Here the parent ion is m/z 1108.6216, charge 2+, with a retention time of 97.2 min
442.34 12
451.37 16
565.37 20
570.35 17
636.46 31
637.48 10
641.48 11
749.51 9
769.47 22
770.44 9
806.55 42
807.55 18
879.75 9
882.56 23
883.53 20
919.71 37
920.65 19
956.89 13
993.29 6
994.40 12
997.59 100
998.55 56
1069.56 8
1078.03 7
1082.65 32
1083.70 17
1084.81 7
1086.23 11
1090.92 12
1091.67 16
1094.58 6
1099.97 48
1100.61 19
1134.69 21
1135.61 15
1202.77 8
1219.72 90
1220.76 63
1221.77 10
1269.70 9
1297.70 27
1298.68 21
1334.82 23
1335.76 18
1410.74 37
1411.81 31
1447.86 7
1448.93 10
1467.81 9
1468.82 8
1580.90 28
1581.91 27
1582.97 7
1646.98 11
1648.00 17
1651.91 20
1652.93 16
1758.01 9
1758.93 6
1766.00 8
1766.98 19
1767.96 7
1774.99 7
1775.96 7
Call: (tmtpro)-HQAQIDHYLGLANK(tmtpro)
Probability: 99%
Modifications: a TMTpro tag on the N-terminus and a TMTpro tag on K14
Molecular formula: C87[13C]14H160N24[15N]4O27
Matched intensity: 85%
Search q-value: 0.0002
Source protein: Reticulon-4 (RTN4, Q9NQC3)
Protein positions: 1158-1171
Fragment assignments: 442.34 b1, 451.37 y1, 565.37 y2, 570.35 b2, 636.46 y3, 637.48 y3 iso1, 641.48 b3, 749.51 y4, 769.47 b4, 770.44 b4 iso1, 806.55 y5, 807.55 y5 iso1, 882.56 b5, 919.71 y6, 920.65 y6 iso1, 997.59 b6, 998.55 b6 iso1, 1082.65 y7, 1083.70 y7 iso1, 1099.97 parent-H2O++, 1100.61 parent-NH3++, 1134.69 b7, 1135.61 b7 iso1, 1202.77 y8-NH3, 1219.72 y8, 1220.76 y8 iso1, 1269.70 a8, 1297.70 b8, 1298.68 b8 iso1, 1334.82 y9, 1335.76 y9 iso1, 1410.74 b9, 1411.81 b9 iso1, 1447.86 y10, 1467.81 b10, 1468.82 b10 iso1, 1580.90 b11, 1581.91 b11 iso1, 1646.98 y12, 1651.91 b12, 1652.93 b12 iso1, 1758.01 y13-NH3, 1758.93 y13-NH3 iso1, 1766.00 b13, 1774.99 y13, 1775.96 y13 iso1

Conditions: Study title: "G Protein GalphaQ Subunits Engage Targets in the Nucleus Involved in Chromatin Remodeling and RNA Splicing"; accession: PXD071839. The biological material was derived from Homo sapiens. Proximity labeling screen to identify signaling partners of the G protein alpha subunit Galphaq in HEK293A cells using TurboID fused to wild-type or constitutively active (Q209L) Galphaq, with a plasma membrane-targeted TurboID-CaaX as a non-specific control, each in triplicate. Biotinylated proteins were captured by streptavidin and quantified by TMT10plex multiplexed LC-MS/MS. Sample conditions: strain: HEK293A; material: cells; extract: streptavidin pulldown of biotinylated proteins; multiplexed conditions: Galphaq(Q209L)-TurboID, Galphaq(wild type)-TurboID, TurboID-CaaX control. Proteins were proteolysed with trypsin. Instrument used: Orbitrap Fusion. Fragmentation used: CID. Fragment m/z values are accurate only to about 0.5.